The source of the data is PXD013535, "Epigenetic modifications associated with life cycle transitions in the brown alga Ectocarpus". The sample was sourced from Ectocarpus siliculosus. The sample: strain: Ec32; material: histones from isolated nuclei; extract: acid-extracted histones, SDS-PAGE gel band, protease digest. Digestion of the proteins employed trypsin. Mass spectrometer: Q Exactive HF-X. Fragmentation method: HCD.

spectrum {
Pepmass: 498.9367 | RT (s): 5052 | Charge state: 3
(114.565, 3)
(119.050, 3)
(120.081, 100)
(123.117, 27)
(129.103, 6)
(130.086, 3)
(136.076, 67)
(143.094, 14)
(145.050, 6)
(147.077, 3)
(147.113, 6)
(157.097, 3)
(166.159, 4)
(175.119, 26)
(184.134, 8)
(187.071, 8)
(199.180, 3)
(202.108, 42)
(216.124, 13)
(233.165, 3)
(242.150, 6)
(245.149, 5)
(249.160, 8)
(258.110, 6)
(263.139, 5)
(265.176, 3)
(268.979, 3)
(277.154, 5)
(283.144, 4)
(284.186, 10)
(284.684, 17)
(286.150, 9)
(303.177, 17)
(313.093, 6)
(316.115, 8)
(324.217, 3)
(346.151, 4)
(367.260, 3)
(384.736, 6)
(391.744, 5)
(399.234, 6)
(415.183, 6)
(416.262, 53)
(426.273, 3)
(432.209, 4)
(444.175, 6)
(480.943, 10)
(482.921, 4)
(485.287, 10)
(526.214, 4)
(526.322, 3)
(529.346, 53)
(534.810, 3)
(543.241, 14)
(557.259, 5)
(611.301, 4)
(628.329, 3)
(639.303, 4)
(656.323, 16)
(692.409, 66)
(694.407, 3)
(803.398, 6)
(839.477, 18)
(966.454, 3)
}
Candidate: VGEEQLFYLLQR
Assignment confidence: confident
Also possible: none found
Modifications: none; Formula: C69H107N17O20; Monoisotopic mass: 1493.7878 Da; Explained intensity: 67%; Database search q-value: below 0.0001; Observed mass: 1493.788 Da; Stretches of unproven order: V1-G2
Peak assignments: imm(F) (120.081); imm(Y) (136.076); y5 (692.409); y3 (416.262); y4 (529.346); y1 (175.119); y6 (839.477); y2 (303.177); b6 (656.323); b5 (543.241); y2-NH3 (286.150); GE internal (187.071); GEE internal (316.115); YL-CO internal (249.160); b4 (415.183); a2 (129.103); EQ internal (258.110); y3-NH3 (399.234); b7 (803.398); QL internal (242.150); GEEQ internal (444.175); YL internal (277.154); b6-NH3 (639.303); b5-NH3 (526.214); b2 (157.097); y4++ (265.176); b8 (966.454); a6 (628.329)